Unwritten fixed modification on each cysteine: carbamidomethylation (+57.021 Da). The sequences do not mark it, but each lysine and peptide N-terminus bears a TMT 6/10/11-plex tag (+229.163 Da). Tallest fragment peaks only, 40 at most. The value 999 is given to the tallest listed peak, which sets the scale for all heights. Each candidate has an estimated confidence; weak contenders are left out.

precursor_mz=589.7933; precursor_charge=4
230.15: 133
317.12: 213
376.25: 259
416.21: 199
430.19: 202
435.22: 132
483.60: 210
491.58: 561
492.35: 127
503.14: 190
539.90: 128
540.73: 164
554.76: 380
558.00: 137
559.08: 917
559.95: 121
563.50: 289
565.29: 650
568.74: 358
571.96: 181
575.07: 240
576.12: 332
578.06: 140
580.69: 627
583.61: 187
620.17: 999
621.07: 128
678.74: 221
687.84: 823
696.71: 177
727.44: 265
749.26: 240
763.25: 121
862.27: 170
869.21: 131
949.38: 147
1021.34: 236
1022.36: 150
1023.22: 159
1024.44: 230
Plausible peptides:
#1 NVPSAGGGIGDGGQEPTTGNWR 0.60
Explained peaks: {"687.84": "y13++", "568.74": "b11-H2O++", "727.44": "a6+", "317.12": "y5++", "416.21": "y7++", "578.06": "b11++", "763.25": "b15++"}

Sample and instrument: Sampled organism(s): Mus musculus. Digestion: trypsin. The fragments were produced by CID. The fragment scans are low resolution (about ±0.5 m/z).